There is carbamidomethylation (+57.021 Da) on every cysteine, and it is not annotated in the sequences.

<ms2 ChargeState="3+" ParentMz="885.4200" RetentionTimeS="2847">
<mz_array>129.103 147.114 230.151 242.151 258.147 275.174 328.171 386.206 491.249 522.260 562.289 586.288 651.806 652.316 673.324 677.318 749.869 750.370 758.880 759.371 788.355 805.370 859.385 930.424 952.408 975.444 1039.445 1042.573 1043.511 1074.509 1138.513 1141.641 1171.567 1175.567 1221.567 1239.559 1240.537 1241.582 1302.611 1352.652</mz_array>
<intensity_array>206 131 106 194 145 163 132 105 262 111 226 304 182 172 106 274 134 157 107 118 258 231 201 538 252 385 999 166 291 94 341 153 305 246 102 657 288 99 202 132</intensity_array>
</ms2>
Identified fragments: y1 = 147.114, y2 = 275.174, y4 = 491.249, y5 = 562.289, y6 = 677.318, y7 = 805.370, y8 = 952.408, y9 = 1039.445, y10 = 1138.513, y11 = 1239.559, y12 = 1352.652, b2 = 230.151, b6 = 673.324, b7 = 788.355, b8 = 859.385, b9 = 930.424, b10 = 1043.511, b10^2 = 522.260, b11 = 1171.567, b11^2 = 586.288, b12 = 1302.611, b12^2 = 651.806, b14^2 = 758.880, y1-H2O = 129.103, y2-NH3 = 258.147, y3-H2O = 386.206, y9-CH4SO = 975.444, y10-CH4SO = 1074.509, y11-CH4SO = 1175.567, y11-H2O = 1221.567, b14-H2O^2 = 749.869, b14-NH3^2 = 750.370, internal LQ = 242.151
Best candidate: TKQDEADAALQMITVSM[Oxidation]QDASEQK, probability 0.99
Molecular formula: C107H180N30O44S2
Calculated mass: 2653.2211 Da
Error: +6.4 ppm
Intensity explained: 88%
Cleavages seen: 18 of 23

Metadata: Sample from Homo sapiens. Digestion protease: trypsin. Fragmentation method: HCD.